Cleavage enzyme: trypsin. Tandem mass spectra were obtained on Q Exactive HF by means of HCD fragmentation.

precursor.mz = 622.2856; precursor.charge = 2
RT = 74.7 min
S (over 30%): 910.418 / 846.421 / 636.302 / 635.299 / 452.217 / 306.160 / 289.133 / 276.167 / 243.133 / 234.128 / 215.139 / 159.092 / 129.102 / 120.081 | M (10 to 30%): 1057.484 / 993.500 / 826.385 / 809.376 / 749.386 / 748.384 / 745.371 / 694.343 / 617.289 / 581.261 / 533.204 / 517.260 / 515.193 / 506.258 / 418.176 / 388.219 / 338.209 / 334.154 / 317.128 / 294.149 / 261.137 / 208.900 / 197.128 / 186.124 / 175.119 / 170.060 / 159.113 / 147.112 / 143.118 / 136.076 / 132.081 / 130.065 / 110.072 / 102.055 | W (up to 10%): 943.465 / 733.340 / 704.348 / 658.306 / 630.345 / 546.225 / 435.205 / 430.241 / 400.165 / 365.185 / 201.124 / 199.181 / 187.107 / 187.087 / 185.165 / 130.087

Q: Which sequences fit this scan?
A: WFTDLESAM(ox)K [almost certain, 99%]

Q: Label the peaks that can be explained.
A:
- E immonium, 102.055
- F immonium, 120.081
- y1-H2O, 129.102
- y1-NH3, 130.087
- y1, 147.112
- W immonium, 159.092
- y2, 294.149
- a2, 306.160
- b2, 334.154
- y3, 365.185
- y4-CH4SO, 388.219
- b3, 435.205
- y4, 452.217
- y5-CH4SO, 517.260
- y5, 581.261
- y6-CH4SO, 630.345
- y6, 694.343
- y7-CH4SO, 745.371
- y7, 809.376
- y8-CH4SO, 846.421
- y8, 910.418
- y9, 1057.484

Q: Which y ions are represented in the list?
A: y1, y2, y3, y4, y5, y6, y7, y8 and y9.

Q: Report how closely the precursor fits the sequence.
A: The m/z calculates to 622.2868, so the error is -2.0 ppm.